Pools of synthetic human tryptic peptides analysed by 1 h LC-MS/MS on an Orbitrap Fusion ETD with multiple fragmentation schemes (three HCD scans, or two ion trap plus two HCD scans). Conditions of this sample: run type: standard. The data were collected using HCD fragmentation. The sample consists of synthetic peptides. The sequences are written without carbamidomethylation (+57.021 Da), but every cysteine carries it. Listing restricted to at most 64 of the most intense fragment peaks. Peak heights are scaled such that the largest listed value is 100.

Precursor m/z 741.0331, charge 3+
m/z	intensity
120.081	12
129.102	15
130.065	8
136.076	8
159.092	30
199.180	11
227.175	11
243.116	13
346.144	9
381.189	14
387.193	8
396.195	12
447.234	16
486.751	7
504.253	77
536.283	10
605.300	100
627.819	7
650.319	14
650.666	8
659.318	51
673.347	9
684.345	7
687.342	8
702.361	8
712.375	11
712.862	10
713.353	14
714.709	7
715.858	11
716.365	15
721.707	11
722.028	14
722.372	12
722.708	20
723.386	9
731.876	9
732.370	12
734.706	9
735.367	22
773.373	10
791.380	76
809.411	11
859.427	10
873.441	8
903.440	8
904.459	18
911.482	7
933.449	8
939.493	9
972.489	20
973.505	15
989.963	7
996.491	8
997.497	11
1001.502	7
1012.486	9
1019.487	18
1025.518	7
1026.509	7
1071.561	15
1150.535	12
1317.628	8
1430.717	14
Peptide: AGTGGAGSKWVVMDLWTGGAGSR (highly likely)
Modifications: none; Elemental formula: C96H149N29O30S; Backbone bonds with an ion: 10 of 22; Residues whose order the peaks leave open: A1-T3, G4-K9, W10-V11, G19-R23
Labelled peaks: y7 605.300 | y6 504.253 | y8 791.380 | b14^2 659.318 | W immonium 159.092 | parent-NH3^3 735.367 | b11 972.489 | y10 1019.487 | y9 904.459 | y5 447.234 | b15^2+i 716.365 | b12 1071.561 | b15 1430.717 | b14-H2O^2 650.319 | y11 1150.535 | y8^2 396.195 | b15^2 715.858 | y8-H2O 773.373 | b12^2 536.283 | b17^2 859.427 | internal VMD 346.144 | y20^2 996.491 | b14 1317.628 | b9 687.342 | y8-H2O^2 387.193 | b11^2 486.751